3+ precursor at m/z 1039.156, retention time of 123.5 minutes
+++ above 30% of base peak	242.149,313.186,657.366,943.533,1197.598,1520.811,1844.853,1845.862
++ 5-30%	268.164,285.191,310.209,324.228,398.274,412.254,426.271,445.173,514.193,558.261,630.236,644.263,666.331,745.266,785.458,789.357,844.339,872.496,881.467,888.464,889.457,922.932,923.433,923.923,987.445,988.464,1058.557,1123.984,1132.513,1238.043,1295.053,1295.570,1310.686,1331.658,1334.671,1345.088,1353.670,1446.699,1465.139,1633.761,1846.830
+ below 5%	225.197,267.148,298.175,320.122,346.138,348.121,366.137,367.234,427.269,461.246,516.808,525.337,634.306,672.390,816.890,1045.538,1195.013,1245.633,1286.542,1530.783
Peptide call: ALGALVDSCAPGLCPDWDSWDASKPVTNAR
Posterior probability: 90%
Formula: C135H207N37O44S2
Bonds covered: 14 of 29
Protein match: Filamin-A (FLNA, P21333)
Species: Homo sapiens
Order not fixed by the main ion series: A1-G3, D7-C14, P15-D16, S19-W20, P25-V26, T27-R30
Annotation:
m/z 461.246: y4
m/z 657.366: y6
m/z 785.458: y7
m/z 872.496: y8
m/z 943.533: y9
m/z 1058.557: y10
m/z 1331.658: y12
m/z 666.331: y12^2
m/z 1446.699: y13
m/z 816.890: y14^2
m/z 1844.853: y16
m/z 922.932: y16^2
m/z 242.149: b3
m/z 313.186: b4
m/z 426.271: b5
m/z 525.337: b6
m/z 285.191: a4
m/z 398.274: a5
m/z 268.164: int(PGL)
m/z 298.175: int(PVT)
m/z 412.254: int(SKPV)
m/z 514.193: int(PDWD)
m/z 923.433: y16^2 13C
m/z 1845.862: y16 13C
Looks chimeric with: MESPIPILPLPTPDAETEK, 2+, precursor 1039.54. Ions: b3 348.121, b4 445.173, b5 558.261, y7 789.357, y11 1197.598, y12 1310.686, y14 1520.811

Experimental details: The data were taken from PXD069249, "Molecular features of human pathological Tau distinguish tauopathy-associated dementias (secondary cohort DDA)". The sample originates from Homo sapiens. Sample conditions: material: brain tissue, Brodmann area 39; extract: sarkosyl-insoluble fraction; clinical group: progressive supranuclear palsy. Digestion was done with trypsin. MS instrument: Q Exactive HF | fragmentation: HCD.